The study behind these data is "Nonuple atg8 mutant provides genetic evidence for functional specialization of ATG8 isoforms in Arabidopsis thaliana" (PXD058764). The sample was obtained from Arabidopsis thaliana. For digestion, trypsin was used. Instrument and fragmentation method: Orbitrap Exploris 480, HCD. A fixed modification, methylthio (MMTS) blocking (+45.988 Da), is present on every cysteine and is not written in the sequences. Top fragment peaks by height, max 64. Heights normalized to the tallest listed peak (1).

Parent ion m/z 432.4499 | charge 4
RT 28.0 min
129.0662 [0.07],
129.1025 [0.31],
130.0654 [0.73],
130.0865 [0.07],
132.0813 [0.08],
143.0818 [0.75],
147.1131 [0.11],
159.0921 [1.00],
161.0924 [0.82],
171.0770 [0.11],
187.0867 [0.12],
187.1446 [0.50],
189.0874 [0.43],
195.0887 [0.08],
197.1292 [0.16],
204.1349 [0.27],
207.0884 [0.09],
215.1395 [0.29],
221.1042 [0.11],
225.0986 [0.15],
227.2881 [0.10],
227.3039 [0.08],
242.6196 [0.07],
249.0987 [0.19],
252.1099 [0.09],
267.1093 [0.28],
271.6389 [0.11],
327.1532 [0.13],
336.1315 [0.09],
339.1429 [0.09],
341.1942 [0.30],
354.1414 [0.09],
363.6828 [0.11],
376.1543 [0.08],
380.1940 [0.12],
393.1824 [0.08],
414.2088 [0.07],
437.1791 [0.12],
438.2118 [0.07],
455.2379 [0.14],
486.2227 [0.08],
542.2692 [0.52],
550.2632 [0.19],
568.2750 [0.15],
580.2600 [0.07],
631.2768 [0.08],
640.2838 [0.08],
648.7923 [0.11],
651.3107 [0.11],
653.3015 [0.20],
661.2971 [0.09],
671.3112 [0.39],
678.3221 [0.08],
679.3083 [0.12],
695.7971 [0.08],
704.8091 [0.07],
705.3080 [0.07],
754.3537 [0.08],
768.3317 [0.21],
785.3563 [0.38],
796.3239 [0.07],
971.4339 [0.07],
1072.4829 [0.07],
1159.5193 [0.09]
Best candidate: STIEHSTWNESNHGK
Reliability: near certain, 99%
Formula: C72H107N23O27
Monoisotopic mass: 1725.7707 Da
Precursor error: -0.1 ppm
Explained intensity: 72%
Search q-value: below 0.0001
Measured neutral mass: 1725.770 Da
Residues whose order the peaks leave open: S1-T2, I3-E4
Peak identities: 159.09 is imm. W | 161.09 is a2 | 542.27 is y5 | 187.14 is internal TI-CO | 189.09 is b2 | 671.31 is y6 | 785.36 is y7 | 129.10 is y1-H2O | 341.19 is y3 | 215.14 is internal TI | 267.11 is internal EH | 204.13 is y2 | 768.33 is y7-NH3 | 653.30 is y6-H2O | 550.26 is b5-H2O | 249.10 is internal EH-H2O | 197.13 is internal TI-H2O | 568.28 is b5 | 225.10 is internal HS | 455.24 is y4 | 327.15 is y6-H2O++ | 380.19 is internal IEH | 171.08 is b2-H2O | 648.79 is y11++ | 271.64 is y5++ | 147.11 is y1 | 336.13 is internal EHS-H2O | 1159.52 is y10 | 252.11 is internal NH | 354.14 is internal EHS | 339.14 is internal SNH | 207.09 is internal HS-H2O | 640.28 is y11-NH3++ | 486.22 is y8++ | 195.09 is internal HG | 393.18 is y7++ | 438.21 is y4-NH3 | 130.09 is y1-NH3 | 580.26 is y10++ | 971.43 is y8 | 1072.48 is y9